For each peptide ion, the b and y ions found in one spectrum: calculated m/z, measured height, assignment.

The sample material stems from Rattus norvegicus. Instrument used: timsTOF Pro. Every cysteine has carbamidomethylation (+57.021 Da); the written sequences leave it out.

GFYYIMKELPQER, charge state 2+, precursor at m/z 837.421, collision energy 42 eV
205.097(29) <b2>
304.162(21) <y2>
368.160(38) <b3>
432.220(17) <y3>
529.273(100) <y4>
531.224(47) <b4>
642.357(43) <y5>
644.308(47) <b5>
771.400(75) <y6>
775.348(23) <b6>
899.495(14) <y7>
903.443(12) <b7>
1030.535(24) <y8>
1032.486(22) <b8>
1143.619(18) <y9>
1145.570(3) <b9>
1306.682(13) <y10>
1370.681(17) <b11>

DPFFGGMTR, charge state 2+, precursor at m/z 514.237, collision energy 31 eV
360.155(60) <b3>
464.229(90) <y4>
521.250(73) <y5>
564.245(61) <b5>
668.318(100) <y6>
815.387(26) <y7>

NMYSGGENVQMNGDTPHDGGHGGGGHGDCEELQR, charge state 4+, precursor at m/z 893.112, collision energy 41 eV
409.154(57) <b3>
545.304(58) <y4>
610.229(71) <b6>
686.289(100) <y13(2+)>
739.272(10) <b7>
853.315(74) <b8>
869.353(89) <y17(2+)>
952.383(37) <b9>
1036.933(30) <y20(2+)>
1080.442(72) <b10>
1122.957(64) <y22(2+)>
1371.571(64) <y13>

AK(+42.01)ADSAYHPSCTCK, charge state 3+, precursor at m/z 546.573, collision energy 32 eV
242.150(16) <b2>
307.143(19) <y2>
313.187(18) <b3>
376.657(22) <y6(2+)>
408.191(9) <y3>
428.214(6) <b4>
443.706(18) <b8(2+)>
445.186(36) <y7(2+)>
515.246(17) <b5>
526.718(36) <y8(2+)>
562.237(23) <y9(2+)>
568.222(12) <y4>
586.283(11) <b6>
605.753(24) <y10(2+)>
655.254(27) <y5>
663.266(31) <y11(2+)>
698.785(59) <y12(2+)>
752.307(100) <y6>
889.365(20) <y7>
1052.429(10) <y8>
1210.498(12) <y10>

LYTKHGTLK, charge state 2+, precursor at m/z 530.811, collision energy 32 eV
418.266(54) <y4>
555.325(100) <y5>
683.420(30) <y6>
784.468(86) <y7>
914.509(44) <b8>
947.531(53) <y8>

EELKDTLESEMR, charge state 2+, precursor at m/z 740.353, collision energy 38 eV
306.159(31) <y2>
372.177(100) <b3>
522.234(50) <y4>
615.298(64) <b5>
651.277(63) <y5>
764.361(66) <y6>
865.408(71) <y7>
980.435(87) <y8>
1108.530(63) <y9>

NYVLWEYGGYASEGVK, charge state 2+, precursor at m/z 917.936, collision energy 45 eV
278.114(32) <b2>
303.203(19) <y3>
377.182(100) <b3>
432.245(27) <y4>
490.266(73) <b4>
519.277(24) <y5>
590.314(18) <y6>
676.345(47) <b5>
753.378(33) <y7>
805.388(28) <b6>
810.399(21) <y8>
867.421(70) <y9>
968.451(30) <b7>
1025.473(13) <b8>
1030.484(25) <y10>
1082.494(18) <b9>
1159.527(17) <y11>
1345.606(10) <y12>
1458.690(19) <y13>

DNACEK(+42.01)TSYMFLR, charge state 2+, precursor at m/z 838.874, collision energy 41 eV
230.077(39) <b2>
288.203(42) <y2>
301.114(29) <b3>
435.271(70) <y3>
461.145(43) <b4>
566.312(100) <y4>
590.188(47) <b5>
729.375(44) <y5>
760.293(35) <b6>
816.407(95) <y6>
861.341(28) <b7>
917.455(84) <y7>
948.373(30) <b8>
1087.560(29) <y8>
1111.436(19) <b9>
1216.603(13) <y9>
1242.477(27) <b10>
1376.634(11) <y10>
1389.545(19) <b11>
1447.671(27) <y11>

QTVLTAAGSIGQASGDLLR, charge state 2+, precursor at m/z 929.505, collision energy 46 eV
230.114(61) <b2>
329.182(9) <b3>
401.287(65) <y3>
442.266(70) <b4>
543.314(92) <b5>
614.351(100) <b6>
685.388(43) <b7>
731.405(95) <y7>
829.441(44) <b9>
859.463(10) <y8>
916.485(82) <y9>
942.525(28) <b10>
999.547(25) <b11>
1029.569(78) <y10>
1116.601(46) <y11>
1127.605(44) <b12>
1173.622(58) <y12>
1244.659(9) <y13>
1315.696(21) <y14>
1416.744(51) <y15>
1529.828(11) <y16>

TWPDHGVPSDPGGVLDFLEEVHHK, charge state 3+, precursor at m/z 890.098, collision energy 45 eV
288.134(88) <b2>
421.231(42) <y3>
489.227(8) <b9(2+)>
519.772(69) <y8(2+)>
520.299(58) <y4>
595.267(62) <b11(2+)>
637.273(86) <b5>
649.342(60) <y5>
652.289(61) <b13(2+)>
701.823(85) <b14(2+)>
711.872(81) <y12(2+)>
740.383(74) <y13(2+)>
758.365(58) <b15(2+)>
778.384(9) <y6>
788.910(60) <y14(2+)>
793.363(100) <b7>
815.878(89) <b16(2+)>
889.413(58) <b17(2+)>
889.939(72) <y16(2+)>
890.416(76) <b8>
891.468(30) <y7>
938.465(41) <y17(2+)>
1016.510(38) <y19(2+)>
1038.537(70) <y8>
1092.474(76) <b10>
1153.564(55) <y9>
1193.061(39) <b22(2+)>
1266.648(19) <y10>
1365.716(51) <y11>

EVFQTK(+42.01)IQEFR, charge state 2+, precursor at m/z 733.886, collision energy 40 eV
229.118(76) <b2>
322.187(25) <y2>
376.187(26) <b3>
451.230(58) <y3>
504.245(22) <b4>
579.289(65) <y4>
605.293(40) <b5>
692.373(64) <y5>
775.398(14) <b6>
862.478(100) <y6>
888.483(32) <b7>
963.526(63) <y7>
1091.584(40) <y8>
1145.584(14) <b9>
1238.653(7) <y9>

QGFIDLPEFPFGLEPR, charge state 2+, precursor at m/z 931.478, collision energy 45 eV
272.172(66) <y2>
333.156(49) <b3>
401.214(64) <y3>
446.240(52) <b4>
561.267(100) <b5>
674.351(48) <b6>
718.388(56) <y6>
815.441(43) <y7>
962.509(51) <y8>
1047.515(20) <b9>
1091.552(38) <y9>
1188.605(76) <y10>
1301.689(16) <y11>
1416.716(28) <y12>